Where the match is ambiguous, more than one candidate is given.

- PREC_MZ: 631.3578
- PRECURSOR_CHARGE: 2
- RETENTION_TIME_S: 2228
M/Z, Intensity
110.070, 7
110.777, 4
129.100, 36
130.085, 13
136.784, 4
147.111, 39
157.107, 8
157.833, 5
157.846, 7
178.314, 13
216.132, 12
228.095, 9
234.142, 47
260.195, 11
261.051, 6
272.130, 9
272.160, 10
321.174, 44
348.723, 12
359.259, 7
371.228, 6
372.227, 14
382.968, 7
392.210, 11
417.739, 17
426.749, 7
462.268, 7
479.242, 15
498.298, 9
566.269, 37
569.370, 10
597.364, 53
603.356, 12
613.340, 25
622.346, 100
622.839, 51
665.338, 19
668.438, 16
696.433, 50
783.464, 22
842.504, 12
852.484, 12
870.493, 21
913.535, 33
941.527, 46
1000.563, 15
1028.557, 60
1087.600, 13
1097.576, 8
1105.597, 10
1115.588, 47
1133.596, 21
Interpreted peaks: 147.11 (y1 +K), 234.14 (y2 +S), 321.17 (y3 +S), 392.21 (y4 +A), 479.24 (y5 +S), 566.27 (y6 +S), 665.34 (y7 +V), 1105.60 (y11), 272.13 (b2 +RD), 498.30 (b4 +LL), 597.36 (b5 +V), 696.43 (b6 +V), 348.72 (b6^2), 783.46 (b7 +S), 870.49 (b8 +S), 941.53 (b9 +A), 1028.56 (b10 +S), 1115.59 (b11 +S), 129.10 (y1-18), 130.09 (y1-17), 216.13 (y2-18), 852.48 (b8-18), 426.75 (b8-18^2), 462.27 (b9-18^2), 1097.58 (b11-18), 569.37 (a5), 668.44 (a6), 842.50 (a8), 913.54 (a9), 1000.56 (a10), 1087.60 (a11), 622.35 (p-18^2), 622.84 (p-17^2)
Peptide: RDLLVVSSASSK
Estimated confidence: 99%
Modifications: none
Formula: C53H96N16O19
Matched intensity: 82%
Backbone bonds with an ion: 10 of 11

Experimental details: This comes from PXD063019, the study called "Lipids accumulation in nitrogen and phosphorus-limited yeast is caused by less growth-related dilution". The study's record names Yarrowia lipolytica and Rhodotorula toruloides. The digest was prepared with trypsin. These are HCD spectra.